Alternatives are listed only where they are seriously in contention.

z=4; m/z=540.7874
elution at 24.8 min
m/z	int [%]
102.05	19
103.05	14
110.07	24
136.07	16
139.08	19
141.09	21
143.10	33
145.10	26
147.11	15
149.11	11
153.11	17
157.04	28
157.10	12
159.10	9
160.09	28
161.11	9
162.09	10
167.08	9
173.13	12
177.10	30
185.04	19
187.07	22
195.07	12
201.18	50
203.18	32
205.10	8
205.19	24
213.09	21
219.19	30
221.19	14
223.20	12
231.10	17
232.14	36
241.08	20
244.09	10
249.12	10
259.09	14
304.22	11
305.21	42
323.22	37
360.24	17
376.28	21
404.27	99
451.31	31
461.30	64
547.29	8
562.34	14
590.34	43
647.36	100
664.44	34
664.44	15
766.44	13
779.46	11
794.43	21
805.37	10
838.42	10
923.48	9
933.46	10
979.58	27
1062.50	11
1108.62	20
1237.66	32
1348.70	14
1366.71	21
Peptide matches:
  (itraq8)-VGEGFEEETVDGRK(itraq8) (prob. 0.99)
Mods: an iTRAQ 8-plex tag on the N-terminus and an iTRAQ 8-plex tag on K14
Calculated mass: 2159.1320 Da
Explained intensity: 39%
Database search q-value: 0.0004
Protein: Cellular retinoic acid-binding protein 1 (Crabp1, P62965)
Interpreted peaks: [(102.05, "immonium E"), (244.09, "internal GEG"), (376.28, "a1+"), (404.27, "b1+"), (451.31, "y1+"), (461.30, "b2+"), (562.34, "a3+"), (590.34, "b3+"), (647.36, "b4+"), (664.44, "y3+"), (779.46, "y4+"), (794.43, "b5+"), (923.48, "b6+"), (979.58, "y6+"), (1108.62, "y7+"), (1237.66, "y8+"), (1348.70, "y9-H2O+"), (1366.71, "y9+")]

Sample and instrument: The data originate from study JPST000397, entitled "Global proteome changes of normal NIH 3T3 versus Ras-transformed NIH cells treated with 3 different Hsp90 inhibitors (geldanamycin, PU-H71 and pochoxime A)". The sample under study is from Mus musculus. The sample: material: cultured fibroblast cells; time: 24 h treatment; medium: DMEM with 10% fetal bovine serum; mixed in run: normal NIH-3T3 and Ras-transformed NIH-3T3 cells treated with vehicle (DMSO), geldanamycin, PU-H71 or pochoxime A. Protease used: trypsin. Source instrument: TripleTOF 5600.